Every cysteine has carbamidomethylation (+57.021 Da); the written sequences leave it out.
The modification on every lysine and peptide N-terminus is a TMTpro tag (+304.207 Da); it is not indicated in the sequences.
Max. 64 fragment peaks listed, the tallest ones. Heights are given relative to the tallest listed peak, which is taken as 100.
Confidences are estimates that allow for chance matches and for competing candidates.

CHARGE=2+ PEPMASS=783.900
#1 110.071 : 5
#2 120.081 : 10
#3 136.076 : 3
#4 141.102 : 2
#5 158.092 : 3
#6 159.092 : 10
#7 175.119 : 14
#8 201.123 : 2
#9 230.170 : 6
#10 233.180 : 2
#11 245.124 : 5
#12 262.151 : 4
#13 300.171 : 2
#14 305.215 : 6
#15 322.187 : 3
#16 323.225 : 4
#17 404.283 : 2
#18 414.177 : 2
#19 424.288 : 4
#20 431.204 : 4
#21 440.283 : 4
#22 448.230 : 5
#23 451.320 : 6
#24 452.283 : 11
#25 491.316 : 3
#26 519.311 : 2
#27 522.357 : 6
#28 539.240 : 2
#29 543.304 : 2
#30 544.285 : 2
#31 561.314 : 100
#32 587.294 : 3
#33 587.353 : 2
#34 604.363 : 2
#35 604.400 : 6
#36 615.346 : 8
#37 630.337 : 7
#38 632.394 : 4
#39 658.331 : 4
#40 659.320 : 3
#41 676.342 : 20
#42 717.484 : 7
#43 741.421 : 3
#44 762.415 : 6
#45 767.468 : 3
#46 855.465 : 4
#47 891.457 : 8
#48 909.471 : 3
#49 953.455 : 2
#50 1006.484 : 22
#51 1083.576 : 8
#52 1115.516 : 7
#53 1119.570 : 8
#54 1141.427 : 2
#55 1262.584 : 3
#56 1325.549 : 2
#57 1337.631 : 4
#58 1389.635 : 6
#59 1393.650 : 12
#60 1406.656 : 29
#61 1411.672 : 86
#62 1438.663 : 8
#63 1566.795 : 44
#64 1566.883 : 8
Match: FYFEN(+0.98)LWSR, almost certain, 99%
Modified residues: deamidation on N5 | Theoretical neutral mass: 1565.7839 Da | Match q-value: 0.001 | Source protein: Calcium/calmodulin-dependent protein kinase type II subunit alpha (Camk2a, P11275) | Protein's organism: Rattus norvegicus
Annotated peaks:
mz,ion
120.081,Imm-F
136.076,Imm-Y
158.092,y1-NH3
159.092,Imm-W
175.119,y1
245.124,y2-NH3
262.151,y2
300.171,int(LW)
305.215,cleaved tag
424.288,a1
431.204,y3-NH3
448.230,y3
452.283,b1
543.304,y4-H2O
544.285,y4-NH3
561.314,y4
587.353,a2
615.346,b2
658.331,y5-H2O
659.320,y5-NH3
676.342,y5
762.415,b3
891.457,b4
1006.484,b5
1115.516,y8
1119.570,b6
1566.795,p

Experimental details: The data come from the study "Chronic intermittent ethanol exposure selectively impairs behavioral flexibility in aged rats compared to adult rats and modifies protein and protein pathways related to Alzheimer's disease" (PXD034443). The sample was prepared from Rattus norvegicus. The sample: material: hippocampus; time: young adult (8 weeks old at start); tmt mix: ethanol gavage and water gavage rats; fraction: 12. Digestion enzyme: trypsin. What were the spectra measured on? Q Exactive HF.